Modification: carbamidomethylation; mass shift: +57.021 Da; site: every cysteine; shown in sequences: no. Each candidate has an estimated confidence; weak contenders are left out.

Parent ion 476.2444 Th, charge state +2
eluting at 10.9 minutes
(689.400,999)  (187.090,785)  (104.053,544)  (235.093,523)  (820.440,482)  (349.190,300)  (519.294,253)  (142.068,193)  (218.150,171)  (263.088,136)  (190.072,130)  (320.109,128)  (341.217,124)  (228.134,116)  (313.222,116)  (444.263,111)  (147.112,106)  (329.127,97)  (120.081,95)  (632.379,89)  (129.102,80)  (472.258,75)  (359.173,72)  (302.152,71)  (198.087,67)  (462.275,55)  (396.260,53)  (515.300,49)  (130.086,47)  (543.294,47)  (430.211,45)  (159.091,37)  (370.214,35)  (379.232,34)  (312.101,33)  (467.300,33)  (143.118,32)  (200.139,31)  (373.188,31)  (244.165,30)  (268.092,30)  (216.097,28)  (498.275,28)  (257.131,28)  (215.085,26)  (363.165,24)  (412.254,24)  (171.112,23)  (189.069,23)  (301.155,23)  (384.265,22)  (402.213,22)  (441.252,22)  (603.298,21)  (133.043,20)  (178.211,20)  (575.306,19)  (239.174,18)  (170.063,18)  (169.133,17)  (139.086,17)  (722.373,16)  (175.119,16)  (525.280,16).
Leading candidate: MMGLGLMAK
ID confidence: secure
Explained intensity: 66%
Cleavages seen: 8 of 8
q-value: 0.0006
Observed mass: 950.474 Da
Residues the ladder does not order: none
Fragment annotation: imm M (104.053), y1-H2O (129.102), y1-NH3 (130.086), int GL-CO (143.118), y1 (147.112), int GL (171.112), int MG (189.069), y2-H2O (200.139), y2 (218.150), int GLG (228.134), a2 (235.093), b2 (263.088), int MGL (302.152), b3 (320.109), int GLGL (341.217), y3 (349.190), int MGLG (359.173), int GLMA (373.188), y8-NH3²⁺ (402.213), y4-H2O (444.263), y4 (462.275), y5 (519.294), a6 (575.306), b6 (603.298), y6 (632.379), y7 (689.400), y8 (820.440)

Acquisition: Protease for the digest: trypsin. Acquisition instrument: Orbitrap Fusion Lumos.